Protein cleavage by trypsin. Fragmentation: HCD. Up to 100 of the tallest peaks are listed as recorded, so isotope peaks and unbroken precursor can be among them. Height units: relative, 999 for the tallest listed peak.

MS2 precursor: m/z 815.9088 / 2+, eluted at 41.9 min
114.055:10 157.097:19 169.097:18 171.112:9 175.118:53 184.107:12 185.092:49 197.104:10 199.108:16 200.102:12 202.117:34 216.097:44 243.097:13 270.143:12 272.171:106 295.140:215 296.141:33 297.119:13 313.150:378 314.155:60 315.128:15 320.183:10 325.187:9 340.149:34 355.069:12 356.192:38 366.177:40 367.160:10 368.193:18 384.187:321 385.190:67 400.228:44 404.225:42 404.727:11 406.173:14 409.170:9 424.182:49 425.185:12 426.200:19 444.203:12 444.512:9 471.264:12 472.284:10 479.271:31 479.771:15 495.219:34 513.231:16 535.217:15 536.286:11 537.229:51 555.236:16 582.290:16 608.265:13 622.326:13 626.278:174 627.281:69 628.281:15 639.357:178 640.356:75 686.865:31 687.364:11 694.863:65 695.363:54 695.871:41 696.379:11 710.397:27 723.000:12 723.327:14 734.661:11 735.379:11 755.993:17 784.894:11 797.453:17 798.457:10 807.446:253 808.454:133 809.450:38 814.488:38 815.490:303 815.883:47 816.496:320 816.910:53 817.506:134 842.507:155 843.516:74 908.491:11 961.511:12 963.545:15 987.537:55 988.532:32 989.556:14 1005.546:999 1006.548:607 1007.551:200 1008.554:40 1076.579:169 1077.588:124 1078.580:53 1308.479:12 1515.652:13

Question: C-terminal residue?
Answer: It is arginine (R).

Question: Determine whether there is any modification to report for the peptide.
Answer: Yes; acetylation on the N-terminus.

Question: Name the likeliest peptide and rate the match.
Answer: (ac)-AEPSQAPTPAPAAQPR (99%)

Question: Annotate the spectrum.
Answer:
ion	m/z
y10	1005.546
y10 iso1	1006.548
internal-PSQ	313.150
internal-PSQA	384.187
y8	807.446
internal-PSQ-H2O	295.140
y10 iso2	1007.551
y6	639.357
b6	626.278
y11	1076.579
y8 iso1	808.454
y11 iso1	1077.588
y2	272.171
y6 iso1	640.356
b6 iso1	627.281
internal-PSQA iso1	385.190
y14++	694.863
internal-PSQ iso1	314.155
y10-H2O	987.537
y14++ iso1	695.363
y1	175.118
b5-H2O	537.229
internal-PS	185.092
internal-SQ	216.097
y3	400.228
y8++	404.225
y14++ iso2	695.871
y10 iso3	1008.554
b3	340.149
internal-PSQ-H2O iso1	296.141
y7	710.397
internal-PS-CO	157.097
internal-PAAQ	368.193
internal-AP	169.097
internal-PSQAPT	582.290
b5	555.236
internal-PT	199.108
b6 iso2	628.281
b7	723.327
b6-H2O	608.265
y6-NH3	622.326
b2	243.097
internal-QA	200.102
y4	471.264
internal-APT	270.143
y9	908.491
y8++ iso1	404.727
y14++ iso3	696.379
b1	114.055
internal-PT-CO	171.112
b4-H2O	409.170

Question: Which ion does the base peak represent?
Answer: Ion: y10. m/z: 1005.546. Corresponds to the last 10 residues (PTPAPAAQPR), charge 1+.

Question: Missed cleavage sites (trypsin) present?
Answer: None were missed.

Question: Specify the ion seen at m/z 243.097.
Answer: Peak m/z 243.097 -> b2: the first 2 residues (AE), charge 1+.

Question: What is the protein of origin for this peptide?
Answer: Histone acetyltransferase KAT2A (KAT2A, Q92830), residues 2 to 17.